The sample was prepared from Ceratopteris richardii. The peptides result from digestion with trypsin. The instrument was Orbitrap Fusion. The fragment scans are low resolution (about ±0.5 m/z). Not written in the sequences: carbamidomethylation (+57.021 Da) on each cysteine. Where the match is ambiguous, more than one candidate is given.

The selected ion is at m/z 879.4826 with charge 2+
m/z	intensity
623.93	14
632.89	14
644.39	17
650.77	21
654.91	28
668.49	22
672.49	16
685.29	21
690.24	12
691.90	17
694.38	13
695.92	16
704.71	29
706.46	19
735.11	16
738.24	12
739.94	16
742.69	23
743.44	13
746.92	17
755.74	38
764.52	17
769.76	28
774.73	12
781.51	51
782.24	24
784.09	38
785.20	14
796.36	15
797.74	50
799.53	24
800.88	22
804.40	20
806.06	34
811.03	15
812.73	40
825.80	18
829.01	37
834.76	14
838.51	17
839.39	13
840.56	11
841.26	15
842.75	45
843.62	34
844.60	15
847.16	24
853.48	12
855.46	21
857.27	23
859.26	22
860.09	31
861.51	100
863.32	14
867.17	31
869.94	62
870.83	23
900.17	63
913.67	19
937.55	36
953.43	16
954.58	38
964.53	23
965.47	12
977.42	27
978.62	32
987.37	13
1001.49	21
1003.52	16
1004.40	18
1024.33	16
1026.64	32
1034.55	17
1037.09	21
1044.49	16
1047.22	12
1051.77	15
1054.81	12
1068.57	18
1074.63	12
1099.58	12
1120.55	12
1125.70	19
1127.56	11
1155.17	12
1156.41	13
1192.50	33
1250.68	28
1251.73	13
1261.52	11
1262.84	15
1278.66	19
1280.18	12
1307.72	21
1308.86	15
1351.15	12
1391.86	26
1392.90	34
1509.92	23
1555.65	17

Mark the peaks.
781.51 (y7); 937.55 (y8 +R); 1250.68 (y11 +TVL); 1307.72 (y12 +G); 1509.92 (y14 +TT); 755.74 (y14++); 806.06 (y15++ +T); 977.42 (b9); 1074.63 (b10 +P); 1278.66 (b12 +GF); 690.24 (b7-H2O); 1251.73 (y11 M+1); 1308.86 (y12 M+1)

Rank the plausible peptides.
#1 FTTTGTVLRPGFIYGK, secure